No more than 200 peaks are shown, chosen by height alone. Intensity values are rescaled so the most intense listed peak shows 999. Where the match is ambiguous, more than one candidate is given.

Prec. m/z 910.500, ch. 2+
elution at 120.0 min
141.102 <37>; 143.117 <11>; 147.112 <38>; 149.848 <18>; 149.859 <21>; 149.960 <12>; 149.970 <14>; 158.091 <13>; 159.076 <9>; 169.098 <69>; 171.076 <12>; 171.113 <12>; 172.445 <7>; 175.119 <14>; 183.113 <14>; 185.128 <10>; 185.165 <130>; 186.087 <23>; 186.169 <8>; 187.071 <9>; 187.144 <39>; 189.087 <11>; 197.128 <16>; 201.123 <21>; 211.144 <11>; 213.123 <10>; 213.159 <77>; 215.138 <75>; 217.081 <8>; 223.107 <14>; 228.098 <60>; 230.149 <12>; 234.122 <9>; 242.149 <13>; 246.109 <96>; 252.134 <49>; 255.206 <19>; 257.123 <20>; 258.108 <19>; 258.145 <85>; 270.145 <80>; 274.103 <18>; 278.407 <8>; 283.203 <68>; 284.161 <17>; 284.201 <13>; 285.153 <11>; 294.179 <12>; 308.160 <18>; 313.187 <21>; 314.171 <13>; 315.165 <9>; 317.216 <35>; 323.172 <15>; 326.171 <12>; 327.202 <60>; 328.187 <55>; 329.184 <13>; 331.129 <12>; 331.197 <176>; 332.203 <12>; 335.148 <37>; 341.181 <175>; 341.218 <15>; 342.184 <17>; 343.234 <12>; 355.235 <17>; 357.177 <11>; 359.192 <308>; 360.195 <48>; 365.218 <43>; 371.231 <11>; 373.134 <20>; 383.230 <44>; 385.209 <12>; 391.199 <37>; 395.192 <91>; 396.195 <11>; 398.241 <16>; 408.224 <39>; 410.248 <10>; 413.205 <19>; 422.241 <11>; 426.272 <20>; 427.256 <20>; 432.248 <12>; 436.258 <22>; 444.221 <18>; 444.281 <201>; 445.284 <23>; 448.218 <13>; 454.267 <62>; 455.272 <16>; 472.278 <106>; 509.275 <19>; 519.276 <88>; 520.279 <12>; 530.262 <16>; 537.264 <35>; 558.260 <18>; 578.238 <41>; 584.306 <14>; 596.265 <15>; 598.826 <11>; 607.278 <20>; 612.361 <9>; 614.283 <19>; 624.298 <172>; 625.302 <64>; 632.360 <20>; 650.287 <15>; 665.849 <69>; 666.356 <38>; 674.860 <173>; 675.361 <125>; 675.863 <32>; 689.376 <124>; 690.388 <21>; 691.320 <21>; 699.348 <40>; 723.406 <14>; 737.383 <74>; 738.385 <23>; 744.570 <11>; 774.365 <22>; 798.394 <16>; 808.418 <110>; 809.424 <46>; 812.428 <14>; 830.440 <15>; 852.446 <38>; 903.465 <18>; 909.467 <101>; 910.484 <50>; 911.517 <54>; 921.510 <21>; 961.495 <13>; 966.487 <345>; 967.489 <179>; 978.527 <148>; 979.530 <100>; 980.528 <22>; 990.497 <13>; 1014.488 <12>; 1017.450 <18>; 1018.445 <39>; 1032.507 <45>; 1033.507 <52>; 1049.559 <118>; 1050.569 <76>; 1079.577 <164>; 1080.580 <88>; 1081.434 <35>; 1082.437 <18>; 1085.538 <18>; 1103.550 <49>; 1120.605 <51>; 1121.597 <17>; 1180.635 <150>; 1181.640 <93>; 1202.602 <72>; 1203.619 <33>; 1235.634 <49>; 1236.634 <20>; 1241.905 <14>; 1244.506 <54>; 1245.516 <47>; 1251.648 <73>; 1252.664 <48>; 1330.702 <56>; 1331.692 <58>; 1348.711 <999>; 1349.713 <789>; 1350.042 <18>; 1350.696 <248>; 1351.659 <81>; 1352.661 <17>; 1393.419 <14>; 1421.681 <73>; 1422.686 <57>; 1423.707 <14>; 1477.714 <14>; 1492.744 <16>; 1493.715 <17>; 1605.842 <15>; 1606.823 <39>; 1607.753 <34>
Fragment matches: y1 +K 147.112, y3 +AV 317.216, y4 +D 432.248, y5 +S 519.276, y6 +I 632.360, y7 +G 689.376, y8 +Y 852.446, y10 +GG 966.487, y11 +L 1079.577, y13 +AT 1251.648, y14 +P 1348.711, y14²⁺ 674.860, y17 +SGL 1605.842, b2 +IT 215.138, b4 +SG 359.192, b5 +L 472.278, y14-H2O 1330.702, y14-NH3 1331.692, y14-H2O²⁺ 665.849, b2-H2O 197.128, b3-H2O 284.161, b4-H2O 341.181, b5-H2O 454.267, b8-H2O 723.406, a2 187.144, a4 331.197, a5 444.281, internal PA-CO 141.102, internal GL-CO 143.117, internal DA-CO 159.076, internal PA 169.098, internal TS-H2O 171.076, internal GL 171.113, internal IS-H2O 183.113, internal DA 187.071, internal TS 189.087, internal IS 201.123, internal LP 211.144, internal TSG-H2O 228.098, internal TSG 246.109, internal PAT-H2O 252.134, internal SGL 258.145, internal PAT 270.145, internal SDA 274.103, internal TLGG 329.184, internal LPAT 383.230, internal LGGY 391.199, a4 iso1 332.203, b4-H2O iso1 342.184, b4 iso1 360.195, a5 iso1 445.284, b5-H2O iso1 455.272, y5 iso1 520.279, y14-H2O²⁺ iso1 666.356, y14²⁺ iso1 675.361, y14²⁺ iso2 675.863, y10 iso1 967.489, y11 iso1 1080.580, y14 iso1 1349.713
Candidates, best first:
* ITSGLPATLGGYGISDAVK 90%
Calculated monoisotopic mass: 1818.9727 Da; Intensity explained: 56%; Cleavages seen: 13 of 18; Protein match: Cell wall surface anchor family protein (Bd3182, Q6MIH5); Residues: 353-371; Species: Bdellovibrio bacteriovorus; Stretches of unproven order: I1-T2, S3-G4, A7-T8, A17-V18

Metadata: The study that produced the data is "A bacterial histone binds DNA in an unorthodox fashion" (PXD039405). Sample conditions: organism: Bdellovibrio bacteriovorus; material: cells; extract: whole cell extract; method: Q Exactive, HCD, 120 min gradient. Proteins were subjected to digestion with trypsin. Fragmented by HCD.